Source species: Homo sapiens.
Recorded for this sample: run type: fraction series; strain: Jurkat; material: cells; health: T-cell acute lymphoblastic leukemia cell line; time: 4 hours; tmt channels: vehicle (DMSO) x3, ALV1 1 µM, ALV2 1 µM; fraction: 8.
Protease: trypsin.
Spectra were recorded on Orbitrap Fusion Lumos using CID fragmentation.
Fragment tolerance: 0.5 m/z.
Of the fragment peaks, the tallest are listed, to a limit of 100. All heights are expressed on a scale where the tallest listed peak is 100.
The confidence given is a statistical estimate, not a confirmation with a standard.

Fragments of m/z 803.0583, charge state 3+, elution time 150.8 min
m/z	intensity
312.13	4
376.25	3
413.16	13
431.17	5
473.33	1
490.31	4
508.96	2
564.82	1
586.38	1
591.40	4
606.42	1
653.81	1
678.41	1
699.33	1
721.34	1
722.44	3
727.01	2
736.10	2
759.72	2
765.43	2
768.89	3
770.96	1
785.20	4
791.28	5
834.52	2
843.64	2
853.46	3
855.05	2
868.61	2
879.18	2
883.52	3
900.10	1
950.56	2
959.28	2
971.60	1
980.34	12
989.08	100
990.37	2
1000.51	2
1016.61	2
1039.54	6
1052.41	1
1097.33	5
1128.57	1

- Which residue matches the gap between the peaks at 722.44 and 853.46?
  For a gap of 131.02, the match is methionine (M), with residue mass 131.04.

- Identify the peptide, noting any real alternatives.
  {"(+42.01)-ADTTPNGPQGAGAVQFMMTNK(+229.16)": "very high, 99%"}

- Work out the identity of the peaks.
  y1 376.25
y2 490.31
y3 591.40
y4 722.44
y5 853.46
y14^2+ 855.05
y15^2+ 883.52
y17^2+ 989.08
y18^2+ 1039.54
b4 431.17
b17^2+ 843.64
b20^2+ 1016.61
b3-18 312.13
b4-18 413.16
b16-18^2+ 768.89
b17-18^2+ 834.52
y17-18^2+ or y17-17^2+ 980.34

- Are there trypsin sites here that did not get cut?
  Count: 0.

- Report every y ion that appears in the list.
  y1, y2, y3, y4, y5, y14, y15, y17 and y18.